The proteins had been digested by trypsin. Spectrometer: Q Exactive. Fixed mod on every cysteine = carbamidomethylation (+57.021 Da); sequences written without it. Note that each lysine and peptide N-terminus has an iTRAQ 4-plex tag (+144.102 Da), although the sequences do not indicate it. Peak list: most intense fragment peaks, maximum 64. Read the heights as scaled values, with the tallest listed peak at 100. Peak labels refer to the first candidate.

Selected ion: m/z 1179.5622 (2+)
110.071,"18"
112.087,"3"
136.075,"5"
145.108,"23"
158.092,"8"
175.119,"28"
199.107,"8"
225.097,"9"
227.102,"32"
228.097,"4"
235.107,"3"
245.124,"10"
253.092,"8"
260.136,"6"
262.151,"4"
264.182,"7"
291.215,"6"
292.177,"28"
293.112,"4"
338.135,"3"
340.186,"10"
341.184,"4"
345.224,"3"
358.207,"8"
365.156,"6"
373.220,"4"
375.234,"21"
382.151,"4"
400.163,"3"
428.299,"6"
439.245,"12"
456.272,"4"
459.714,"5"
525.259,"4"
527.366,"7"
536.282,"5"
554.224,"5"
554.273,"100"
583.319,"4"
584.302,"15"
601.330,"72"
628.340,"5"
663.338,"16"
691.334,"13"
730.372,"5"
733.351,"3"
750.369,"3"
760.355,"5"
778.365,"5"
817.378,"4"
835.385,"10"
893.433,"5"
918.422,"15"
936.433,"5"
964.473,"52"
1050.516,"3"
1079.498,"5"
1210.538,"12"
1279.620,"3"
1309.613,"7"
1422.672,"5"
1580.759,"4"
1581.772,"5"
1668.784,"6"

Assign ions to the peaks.
y1 175.119
y2 262.151
y3 375.234
y5 601.330
y6 730.372
y7 893.433
y8 964.473
y9 1079.498
y10 1210.538
y11 1309.613
y14 1580.759
b1 292.177
b2 439.245
b3 554.273
b4 691.334
b5 778.365
b6 835.385
b7 936.433
b10 1279.620
b12++ 733.351
y1-NH3 158.092
y2-NH3 245.124
y3-NH3 358.207
y5-H2O 583.319
y5-NH3 584.302
b5-H2O 760.355
b6-H2O 817.378
b7-H2O 918.422
a1 264.182
a4 663.338
a5 750.369
internal EP-CO 199.107
internal HS 225.097
internal EP 227.102
internal AY 235.107
internal DH 253.092
internal YE 293.112
internal PEI 340.186
internal FDH 400.163
Imm-H 110.071
Imm-R-NH3 112.087
Imm-Y 136.075
tag ion 145.108
y14 M+1 1581.772

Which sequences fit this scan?
FFDHSGTLVMDAYEPEISR, 99%

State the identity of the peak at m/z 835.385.
m/z 835.385, ion b6, the first 6 residues (FFDHSG), charge 1+.

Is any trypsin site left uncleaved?
The peptide contains none.